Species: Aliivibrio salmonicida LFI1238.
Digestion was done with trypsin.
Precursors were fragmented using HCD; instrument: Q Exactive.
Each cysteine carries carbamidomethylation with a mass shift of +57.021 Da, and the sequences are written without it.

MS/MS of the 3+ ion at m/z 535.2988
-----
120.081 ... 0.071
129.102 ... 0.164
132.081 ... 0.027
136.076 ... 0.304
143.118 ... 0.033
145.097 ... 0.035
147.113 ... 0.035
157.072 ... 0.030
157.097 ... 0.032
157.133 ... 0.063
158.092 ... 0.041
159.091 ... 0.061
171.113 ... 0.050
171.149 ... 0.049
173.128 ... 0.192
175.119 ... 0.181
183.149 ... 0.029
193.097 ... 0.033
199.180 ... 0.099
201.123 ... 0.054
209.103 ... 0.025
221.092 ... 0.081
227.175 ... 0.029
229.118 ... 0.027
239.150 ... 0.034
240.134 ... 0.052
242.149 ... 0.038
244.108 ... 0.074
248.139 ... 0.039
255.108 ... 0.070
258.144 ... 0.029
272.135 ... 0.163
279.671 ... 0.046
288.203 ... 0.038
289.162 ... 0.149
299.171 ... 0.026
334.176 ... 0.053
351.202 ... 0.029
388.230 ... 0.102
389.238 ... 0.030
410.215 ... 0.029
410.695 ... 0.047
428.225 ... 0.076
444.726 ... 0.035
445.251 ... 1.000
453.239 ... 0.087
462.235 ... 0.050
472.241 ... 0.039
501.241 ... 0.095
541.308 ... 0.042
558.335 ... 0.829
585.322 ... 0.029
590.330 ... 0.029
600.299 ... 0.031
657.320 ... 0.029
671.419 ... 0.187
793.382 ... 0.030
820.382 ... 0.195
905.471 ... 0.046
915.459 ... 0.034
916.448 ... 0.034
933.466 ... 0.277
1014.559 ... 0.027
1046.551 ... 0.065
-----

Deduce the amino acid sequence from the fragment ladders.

The precursor, m/z 535.2988 with charge state 3+, has neutral mass 1602.875 Da.

y ladder, read from the C-terminal end, beginning with water plus a proton (19.018):
y1 175.119: +156.101 = R
y2 289.162: +114.043 = N
y3 388.230: +99.068 = V
y4 445.251: +57.021 = G
y5 558.335: +113.084 = L/I
y6 671.419: +113.084 = L/I
y? 1014.559: +343.140 = a gap (residues unknown)
From the final y ion to the full peptide (MH+): 589.32 = a gap (residues unknown)

b series, reading in from the N-terminus, initial value a proton (1.007):
b2 221.092: +220.085 = a gap that fits G + Y (order open)
b3 334.176: +113.084 = L/I
b4 462.235: +128.059 = Q
b5 590.330: +128.095 = K
b7 820.382: +230.052 = maybe D + D
b8 933.466: +113.084 = L/I
b9 1046.551: +113.085 = L/I

Together the steps give <gap 220.085>LQK<gap 230.052>LLLGVNR, with each open stretch written as its mass. I and L are not distinguished.

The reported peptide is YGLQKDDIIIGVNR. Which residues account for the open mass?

YG accounts for the 220.085 gap (calc. 220.085).
DD accounts for the 230.052 gap (calc. 230.054).
The peptide's calculated mass is 1602.873 Da.

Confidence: very strong
Matched peaks: y4 445.251, y5 558.335, Imm-Y 136.076, b8 933.466, b7 820.382, y6 671.419, y1 175.119, int GV-CO 129.102, y2-NH3 272.135, y2 289.162, y3 388.230, int II-CO 199.180, b2 221.092, y4-NH3 428.225, b9 1046.551, int DI-CO 201.123, b3 334.176, b4 462.235, int GL 171.113, b7^2+ 410.695, a8 905.471, y5^2+ 279.671, y5-NH3 541.308, y1-NH3 158.092, int KDDI 472.241, int LQ 242.149, b8-NH3 916.448, b8-H2O 915.459, a2 193.097, int GL-CO 143.118, int GV 157.097, b5 590.330, int II 227.175, y9 1014.559, int DI 229.118, int GLQ 299.171